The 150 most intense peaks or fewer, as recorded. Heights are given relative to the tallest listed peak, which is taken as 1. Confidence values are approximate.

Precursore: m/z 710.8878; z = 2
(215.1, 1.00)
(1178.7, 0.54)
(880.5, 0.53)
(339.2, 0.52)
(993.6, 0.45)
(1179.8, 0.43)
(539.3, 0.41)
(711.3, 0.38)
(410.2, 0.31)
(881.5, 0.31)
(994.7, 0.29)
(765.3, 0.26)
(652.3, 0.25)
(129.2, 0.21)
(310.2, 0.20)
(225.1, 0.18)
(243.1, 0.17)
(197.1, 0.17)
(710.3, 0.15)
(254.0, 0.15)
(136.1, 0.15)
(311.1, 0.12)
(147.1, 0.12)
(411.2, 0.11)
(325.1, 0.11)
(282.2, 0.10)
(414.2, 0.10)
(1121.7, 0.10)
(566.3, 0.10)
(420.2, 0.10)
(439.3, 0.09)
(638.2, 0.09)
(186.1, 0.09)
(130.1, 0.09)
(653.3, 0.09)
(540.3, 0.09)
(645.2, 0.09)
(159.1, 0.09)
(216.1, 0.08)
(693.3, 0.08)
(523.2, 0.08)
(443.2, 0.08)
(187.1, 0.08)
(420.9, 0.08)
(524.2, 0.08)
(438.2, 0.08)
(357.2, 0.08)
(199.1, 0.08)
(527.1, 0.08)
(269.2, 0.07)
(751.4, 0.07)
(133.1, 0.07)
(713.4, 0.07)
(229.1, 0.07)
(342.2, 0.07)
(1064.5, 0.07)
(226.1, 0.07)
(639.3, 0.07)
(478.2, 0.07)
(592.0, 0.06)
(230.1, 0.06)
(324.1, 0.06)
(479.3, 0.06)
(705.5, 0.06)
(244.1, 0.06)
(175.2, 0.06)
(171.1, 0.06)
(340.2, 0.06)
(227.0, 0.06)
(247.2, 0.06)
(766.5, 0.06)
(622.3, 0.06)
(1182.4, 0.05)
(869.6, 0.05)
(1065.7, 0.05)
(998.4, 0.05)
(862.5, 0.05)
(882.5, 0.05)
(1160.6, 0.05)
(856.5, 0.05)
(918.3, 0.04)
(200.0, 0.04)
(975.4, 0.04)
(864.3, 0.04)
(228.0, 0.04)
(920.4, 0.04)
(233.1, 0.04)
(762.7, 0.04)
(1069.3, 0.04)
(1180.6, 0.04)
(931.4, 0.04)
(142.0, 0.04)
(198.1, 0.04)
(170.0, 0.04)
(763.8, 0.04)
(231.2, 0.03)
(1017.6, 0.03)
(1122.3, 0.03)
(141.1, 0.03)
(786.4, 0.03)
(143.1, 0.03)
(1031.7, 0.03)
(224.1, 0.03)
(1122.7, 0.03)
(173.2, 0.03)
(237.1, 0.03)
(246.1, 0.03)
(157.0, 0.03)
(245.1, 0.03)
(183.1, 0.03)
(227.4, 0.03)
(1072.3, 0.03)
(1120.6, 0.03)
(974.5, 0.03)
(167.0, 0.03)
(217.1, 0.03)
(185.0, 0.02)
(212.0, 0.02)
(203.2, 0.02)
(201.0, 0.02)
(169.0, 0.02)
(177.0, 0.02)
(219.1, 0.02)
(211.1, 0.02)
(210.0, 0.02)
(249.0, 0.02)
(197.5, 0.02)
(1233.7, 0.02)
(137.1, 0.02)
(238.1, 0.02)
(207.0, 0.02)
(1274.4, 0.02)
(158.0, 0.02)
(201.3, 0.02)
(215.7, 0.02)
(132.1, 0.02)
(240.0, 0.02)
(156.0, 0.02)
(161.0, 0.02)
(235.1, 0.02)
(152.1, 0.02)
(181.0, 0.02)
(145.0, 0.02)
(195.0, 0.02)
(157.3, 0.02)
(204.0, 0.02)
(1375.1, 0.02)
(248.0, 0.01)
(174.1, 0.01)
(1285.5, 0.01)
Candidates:
#1 ELGGALDLITQYK (low)
#2 ELGGALDLLTQYK (low)
Observed mass: 1419.761 Da
Assignments, assuming the first: y1 = 147.1; y2 = 310.2; y3 = 438.2; y4 = 539.3; y5 = 652.3; y6 = 765.3; y7 = 880.5; y8 = 993.6; y9 = 1064.5; y10 = 1121.7; y11 = 1178.7; b2 = 243.1; b4 = 357.2; b9 = 882.5; y1-H2O = 129.2; y3-H2O = 420.2; y7-H2O = 862.5; y11-H2O = 1160.6; b2-H2O = 225.1; b3-H2O = 282.2; b4-H2O = 339.2; b5-H2O = 410.2; b6-H2O = 523.2; b7-H2O = 638.2; b8-H2O = 751.4; a2 = 215.1; imm(Y) = 136.1; b5-H2O isotope = 411.2; y4 isotope = 540.3; y5 isotope = 653.3; y6 isotope = 766.5; y7 isotope = 881.5; y8 isotope = 994.7; y9 isotope = 1065.7; y11 isotope = 1179.8

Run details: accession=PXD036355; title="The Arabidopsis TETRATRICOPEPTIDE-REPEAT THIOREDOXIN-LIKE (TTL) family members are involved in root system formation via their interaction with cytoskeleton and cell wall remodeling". The material is from Arabidopsis thaliana. The sample: material: seedlings (2-week-old); extract: anti-GFP immunoprecipitate. Peptides were generated by digestion with trypsin. The peptides were measured on Orbitrap Fusion. Low-resolution MS/MS; allow 0.5 m/z on fragment masses.